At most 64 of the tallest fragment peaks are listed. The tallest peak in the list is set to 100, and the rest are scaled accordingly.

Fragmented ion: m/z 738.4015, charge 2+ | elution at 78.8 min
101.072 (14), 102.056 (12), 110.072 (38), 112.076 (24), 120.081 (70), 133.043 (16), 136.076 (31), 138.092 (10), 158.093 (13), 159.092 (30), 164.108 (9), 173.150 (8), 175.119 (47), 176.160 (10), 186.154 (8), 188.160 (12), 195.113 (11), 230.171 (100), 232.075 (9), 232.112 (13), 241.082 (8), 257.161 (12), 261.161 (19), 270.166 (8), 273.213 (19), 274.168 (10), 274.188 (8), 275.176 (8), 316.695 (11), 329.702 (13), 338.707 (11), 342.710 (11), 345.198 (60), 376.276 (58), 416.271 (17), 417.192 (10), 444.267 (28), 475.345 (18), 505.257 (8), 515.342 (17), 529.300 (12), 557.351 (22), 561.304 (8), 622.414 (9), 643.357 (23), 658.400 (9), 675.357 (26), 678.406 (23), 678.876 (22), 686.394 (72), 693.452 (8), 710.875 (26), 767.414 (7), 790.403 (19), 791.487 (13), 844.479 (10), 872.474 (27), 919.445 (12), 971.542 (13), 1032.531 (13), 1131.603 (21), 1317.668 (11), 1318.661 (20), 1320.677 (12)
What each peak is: 175.119: y1, 274.188: y2, 505.257: y4, 790.403: y6, 919.445: y7, 1032.531: y8, 1131.603: y9, 345.198: b1, 444.267: b2, 557.351: b3, 686.394: b4, 872.474: b5, 971.542: b6, 158.093: y1-17, 257.161: y2-17, 417.192: y3-17, 416.271: a2, 658.400: a4, 844.479: a5, 102.056: immonium E, 133.043: immonium C(cam), 159.092: immonium W, 230.171: intact tag
Putative peptide: [+229.1629]-DVLEWVAC[+57.0215]VR, firm
PTMs: a TMT 6/10/11-plex tag on the N-terminus and carbamidomethylation on C8 | Elemental formula: C63[13C]4H107N16[15N]O18S | Precursor mass error: +5.4 ppm | Matched intensity: 45% | Cleavages seen: 8 of 9 | Species: Mus musculus

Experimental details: The sample material stems from Mus musculus. Experimental condition: material: skeletal muscle. Protease: trypsin. Acquisition was done on Q Exactive HF.